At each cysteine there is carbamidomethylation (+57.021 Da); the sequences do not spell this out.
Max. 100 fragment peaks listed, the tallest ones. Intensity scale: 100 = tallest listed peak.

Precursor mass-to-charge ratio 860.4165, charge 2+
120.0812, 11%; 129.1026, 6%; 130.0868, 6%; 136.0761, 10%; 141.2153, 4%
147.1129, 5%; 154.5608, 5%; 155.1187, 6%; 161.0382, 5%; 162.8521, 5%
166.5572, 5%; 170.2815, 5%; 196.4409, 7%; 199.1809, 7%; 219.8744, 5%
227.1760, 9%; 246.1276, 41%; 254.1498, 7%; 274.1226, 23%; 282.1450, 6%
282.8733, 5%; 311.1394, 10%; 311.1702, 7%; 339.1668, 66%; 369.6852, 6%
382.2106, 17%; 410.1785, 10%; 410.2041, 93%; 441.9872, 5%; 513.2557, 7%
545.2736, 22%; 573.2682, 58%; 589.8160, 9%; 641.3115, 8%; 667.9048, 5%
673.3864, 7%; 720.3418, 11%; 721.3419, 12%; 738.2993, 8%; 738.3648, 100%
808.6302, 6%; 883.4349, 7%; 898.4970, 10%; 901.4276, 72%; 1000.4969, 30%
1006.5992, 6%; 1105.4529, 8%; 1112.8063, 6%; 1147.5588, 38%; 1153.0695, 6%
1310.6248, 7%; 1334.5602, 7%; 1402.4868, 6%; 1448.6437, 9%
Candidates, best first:
1. (-17.03)-QLGGAYFVYPGASHNR (confident, 99%)
Modified residues: cyclisation to pyroglutamate on the N-terminus
Precursor error: +1.1 ppm
Bonds covered: 9 of 15
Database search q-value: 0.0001
Order taken from the database: Q1-G3, G11-A12, S13-R16
Peak assignments: 120.0812 = immonium F | 136.0761 = immonium Y | 254.1498 = a3 | 282.1450 = b3 | 311.1394 = YF internal | 311.1702 = a4 | 339.1668 = b4 | 382.2106 = a5 | 410.1785 = ASHN internal | 410.2041 = b5 | 513.2557 = y4 | 545.2736 = a6 | 573.2682 = b6 | 641.3115 = y6 | 720.3418 = b7 | 721.3419 = y7-NH3 | 738.3648 = y7 | 901.4276 = y8 | 1000.4969 = y9 | 1147.5588 = y10 | 1310.6248 = y11

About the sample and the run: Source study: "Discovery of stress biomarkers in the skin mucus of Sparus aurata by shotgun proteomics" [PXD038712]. The material is from Sparus aurata. Sample conditions: material: skin mucus; treatment: hypoxia. Proteins were proteolysed with trypsin. MS instrument: Q Exactive.